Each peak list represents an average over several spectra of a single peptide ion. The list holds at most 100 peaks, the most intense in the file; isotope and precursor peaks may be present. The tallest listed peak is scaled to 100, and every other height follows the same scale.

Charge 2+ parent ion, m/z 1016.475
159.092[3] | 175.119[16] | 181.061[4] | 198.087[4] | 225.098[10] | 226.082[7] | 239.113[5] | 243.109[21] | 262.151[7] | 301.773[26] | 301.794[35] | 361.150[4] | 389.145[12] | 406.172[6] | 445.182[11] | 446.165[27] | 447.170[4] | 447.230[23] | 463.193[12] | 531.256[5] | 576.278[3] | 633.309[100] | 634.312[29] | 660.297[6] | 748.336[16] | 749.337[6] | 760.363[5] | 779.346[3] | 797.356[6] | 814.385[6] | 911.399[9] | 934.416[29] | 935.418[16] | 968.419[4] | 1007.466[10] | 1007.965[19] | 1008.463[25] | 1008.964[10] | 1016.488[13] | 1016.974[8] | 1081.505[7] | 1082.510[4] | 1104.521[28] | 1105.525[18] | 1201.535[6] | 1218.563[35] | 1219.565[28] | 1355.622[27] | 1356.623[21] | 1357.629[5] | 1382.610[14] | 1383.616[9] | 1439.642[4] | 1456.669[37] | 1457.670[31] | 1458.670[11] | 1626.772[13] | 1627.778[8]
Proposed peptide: QNYGITHNGIWDWGQSR
ID confidence: 99%
Competing matches: n/a
Mods: none; Formula: C90H126N28O27; Theoretical neutral mass: 2030.9347 Da; Share of listed intensity explained: 88%; Bonds covered: 13 of 16; Order not shown by the fragments: Q1-N2, G9-I10, G14-Q15
Assigned peaks: immonium W at 159.092, y1 at 175.119, b2-H2O at 225.098, b2-NH3 at 226.082, internal TH at 239.113, b2 at 243.109, y2 at 262.151, b3-NH3 at 389.145, b3 at 406.172, b4-H2O at 445.182, b4-NH3 at 446.165, b4-NH3 13C at 447.170, y4 at 447.230, b4 at 463.193, b5 at 576.278, y5 at 633.309, y5 13C at 634.312, b6-NH3 at 660.297, y6 at 748.336, y6 13C at 749.337, b7-NH3 at 797.356, b7 at 814.385, b8-NH3 at 911.399, y7 at 934.416, y7 13C at 935.418, b9-NH3 at 968.419, p-H2O^2 at 1007.466, p-NH3^2 at 1007.965, p-NH3^2 13C at 1008.463, p-NH3^2 13C2 at 1008.964, b10-NH3 at 1081.505, b10-NH3 13C at 1082.510, y9 at 1104.521, y9 13C at 1105.525, y10-NH3 at 1201.535, y10 at 1218.563, y10 13C at 1219.565, y11 at 1355.622, y11 13C at 1356.623, y11 13C2 at 1357.629, b12-NH3 at 1382.610, b12-NH3 13C at 1383.616, y12-NH3 at 1439.642, y12 at 1456.669, y12 13C at 1457.670, y12 13C2 at 1458.670, y14 at 1626.772, y14 13C at 1627.778

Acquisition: The sample comes from Escherichia coli. Dissociation method: HCD.